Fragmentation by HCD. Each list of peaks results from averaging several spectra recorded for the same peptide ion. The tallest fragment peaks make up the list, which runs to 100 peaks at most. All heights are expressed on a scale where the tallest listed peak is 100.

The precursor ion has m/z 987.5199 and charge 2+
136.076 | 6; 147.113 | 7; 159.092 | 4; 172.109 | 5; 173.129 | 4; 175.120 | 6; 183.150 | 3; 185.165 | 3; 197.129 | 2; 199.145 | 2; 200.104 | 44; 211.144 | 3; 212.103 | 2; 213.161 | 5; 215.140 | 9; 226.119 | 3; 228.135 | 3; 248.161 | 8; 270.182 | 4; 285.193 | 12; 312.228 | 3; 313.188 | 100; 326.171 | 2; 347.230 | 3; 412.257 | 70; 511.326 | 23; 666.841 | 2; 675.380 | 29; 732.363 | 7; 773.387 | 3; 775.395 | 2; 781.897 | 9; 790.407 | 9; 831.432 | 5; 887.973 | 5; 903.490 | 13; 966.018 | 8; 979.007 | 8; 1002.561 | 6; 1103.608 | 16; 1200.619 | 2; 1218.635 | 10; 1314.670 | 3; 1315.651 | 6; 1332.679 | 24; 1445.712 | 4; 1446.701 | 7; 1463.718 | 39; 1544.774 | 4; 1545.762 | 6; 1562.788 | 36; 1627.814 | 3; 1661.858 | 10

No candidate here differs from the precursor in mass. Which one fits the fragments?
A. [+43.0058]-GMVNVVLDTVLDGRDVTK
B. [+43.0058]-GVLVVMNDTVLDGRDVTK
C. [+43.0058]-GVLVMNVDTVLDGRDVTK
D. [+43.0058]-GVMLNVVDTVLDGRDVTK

Best fit: B
Totals of matched b and y ions: 10 for A, 23 for B, 18 for C and 12 for D.

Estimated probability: 99%
Identified fragments:
  147.113 y1
  172.109 a2
  185.165 VL-CO internal
  199.145 VV internal
  200.104 b2
  213.161 VL internal
  248.161 y2
  285.193 a3
  312.228 VLV internal
  313.188 b3
  347.230 y3
  412.257 b4
  511.326 b5
  666.841 y12(2+)
  675.380 y6
  732.363 y13(2+)
  773.387 y7-NH3
  781.897 y14(2+)
  790.407 y7
  831.432 y15(2+)
  887.973 y16(2+)
  903.490 y8
  979.007 prec-NH3(2+)
  1002.561 y9
  1103.608 y10
  1200.619 y11-H2O
  1218.635 y11
  1314.670 y12-H2O
  1315.651 y12-NH3
  1332.679 y12
  1445.712 y13-H2O
  1446.701 y13-NH3
  1463.718 y13
  1544.774 y14-H2O
  1545.762 y14-NH3
  1562.788 y14
  1627.814 b15
  1661.858 y15